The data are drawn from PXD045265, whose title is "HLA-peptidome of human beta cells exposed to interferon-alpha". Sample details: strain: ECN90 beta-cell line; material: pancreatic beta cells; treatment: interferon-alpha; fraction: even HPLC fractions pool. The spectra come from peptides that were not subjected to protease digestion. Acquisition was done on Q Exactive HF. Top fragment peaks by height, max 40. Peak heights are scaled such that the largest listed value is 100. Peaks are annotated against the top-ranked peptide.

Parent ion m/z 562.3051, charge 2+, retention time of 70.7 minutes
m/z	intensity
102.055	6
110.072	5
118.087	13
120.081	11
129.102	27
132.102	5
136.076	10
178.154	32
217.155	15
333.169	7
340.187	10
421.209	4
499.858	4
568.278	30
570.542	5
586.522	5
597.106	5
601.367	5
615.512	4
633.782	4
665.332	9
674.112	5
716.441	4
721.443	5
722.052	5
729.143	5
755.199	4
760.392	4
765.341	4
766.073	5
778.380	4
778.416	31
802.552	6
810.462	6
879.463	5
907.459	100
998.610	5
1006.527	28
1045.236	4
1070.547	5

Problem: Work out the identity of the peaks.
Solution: 118.087 is y1; 217.155 is y2; 421.209 is b3; 568.278 is b4; 665.332 is b5; 333.169 is b5(2+); 778.416 is b6; 907.459 is b7; 1006.527 is b8; 879.463 is a7; 340.187 is int. PIE; 102.055 is imm(E); 120.081 is imm(F); 136.076 is imm(Y)

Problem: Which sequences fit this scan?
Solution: KEYFPIEVV, 99%

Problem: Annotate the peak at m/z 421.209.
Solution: Peak at m/z 421.209, assigned b3: the first 3 residues (KEY), charge 1+.

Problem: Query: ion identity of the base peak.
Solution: The peak at m/z 907.459 belongs to b7, i.e. the first 7 residues (KEYFPIE), charge 1+.

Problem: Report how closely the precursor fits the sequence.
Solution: The calculated m/z comes out at 562.3053, for an error of -0.4 ppm.

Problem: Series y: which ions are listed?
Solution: y1 and y2.